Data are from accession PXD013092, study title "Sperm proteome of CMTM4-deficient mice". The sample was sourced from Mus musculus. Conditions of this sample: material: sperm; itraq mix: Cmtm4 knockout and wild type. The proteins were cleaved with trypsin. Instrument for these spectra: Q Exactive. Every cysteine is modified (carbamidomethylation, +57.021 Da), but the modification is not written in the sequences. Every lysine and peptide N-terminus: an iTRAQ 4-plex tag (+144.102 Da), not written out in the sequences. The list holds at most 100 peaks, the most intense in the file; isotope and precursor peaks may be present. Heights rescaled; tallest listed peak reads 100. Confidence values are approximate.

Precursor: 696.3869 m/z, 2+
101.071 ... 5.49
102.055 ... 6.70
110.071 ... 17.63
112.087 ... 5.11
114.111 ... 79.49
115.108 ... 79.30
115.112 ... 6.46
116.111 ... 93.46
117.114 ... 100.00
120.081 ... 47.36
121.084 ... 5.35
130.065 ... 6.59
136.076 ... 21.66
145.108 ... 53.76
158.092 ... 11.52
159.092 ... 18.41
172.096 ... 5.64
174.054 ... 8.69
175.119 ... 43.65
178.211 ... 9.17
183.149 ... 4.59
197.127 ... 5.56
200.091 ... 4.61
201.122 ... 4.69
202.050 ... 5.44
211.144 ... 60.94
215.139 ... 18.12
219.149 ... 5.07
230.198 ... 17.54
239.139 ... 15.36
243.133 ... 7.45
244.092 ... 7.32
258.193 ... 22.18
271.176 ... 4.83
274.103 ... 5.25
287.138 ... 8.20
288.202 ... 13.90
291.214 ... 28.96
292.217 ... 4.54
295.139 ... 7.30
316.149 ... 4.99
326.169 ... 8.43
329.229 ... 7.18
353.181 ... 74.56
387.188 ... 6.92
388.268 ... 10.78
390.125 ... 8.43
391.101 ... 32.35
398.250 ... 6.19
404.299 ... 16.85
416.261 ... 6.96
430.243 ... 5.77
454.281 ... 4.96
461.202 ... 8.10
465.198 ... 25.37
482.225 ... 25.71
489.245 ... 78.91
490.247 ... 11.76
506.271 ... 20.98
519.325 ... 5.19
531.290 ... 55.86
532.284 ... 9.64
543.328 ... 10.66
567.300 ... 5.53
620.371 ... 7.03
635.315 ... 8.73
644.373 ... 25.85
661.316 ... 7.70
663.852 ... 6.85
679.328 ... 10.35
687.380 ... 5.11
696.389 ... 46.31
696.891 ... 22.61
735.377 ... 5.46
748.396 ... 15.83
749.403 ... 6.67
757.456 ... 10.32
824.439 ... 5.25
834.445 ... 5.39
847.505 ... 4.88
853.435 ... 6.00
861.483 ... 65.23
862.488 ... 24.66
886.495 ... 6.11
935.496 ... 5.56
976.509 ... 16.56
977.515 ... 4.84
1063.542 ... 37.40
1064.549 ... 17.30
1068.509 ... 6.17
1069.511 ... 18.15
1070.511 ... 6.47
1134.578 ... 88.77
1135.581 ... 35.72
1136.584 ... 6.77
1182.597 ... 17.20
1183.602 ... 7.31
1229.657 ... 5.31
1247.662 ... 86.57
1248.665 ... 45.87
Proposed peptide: LASDLLEW(diox)IR [probable, 90%]
Theoretical neutral mass: 1390.7578 Da; Error: +1.0 ppm; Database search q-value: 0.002
Peak identities: imm(E) 102.055, imm(R-NH3) 112.087, reporter ion 114.111, reporter ion 115.108, reporter ion 115.112, reporter ion 116.111, reporter ion 117.114, intact tag 145.108, y_1-NH3 158.092, imm(W) 159.092, y_1 175.119, LE-CO internal 215.139, a_1 230.198, LE internal 243.133, b_1 258.193, y_2-NH3 271.176, ASD internal 274.103, y_2 288.202, SDL internal 316.149, b_2 329.229, ASDL internal 387.188, a_3 388.268, b_3-H2O 398.250, b_3 416.261, LEW(diox) internal 461.202, y_3-NH3 489.245, y_3-NH3 M+1 490.247, y_3 506.271, b_4 531.290, y_4 635.315, b_5 644.373, precursor-H2O++ 687.380, precursor++ 696.389, precursor++ M+1 696.891, y_5 748.396, y_5 M+1 749.403, b_6 757.456, y_6 861.483, y_6 M+1 862.488, b_7 886.495, y_7 976.509, y_7 M+1 977.515, y_8 1063.542, y_8 M+1 1064.549, y_9 1134.578, y_9 M+1 1135.581, y_9 M+2 1136.584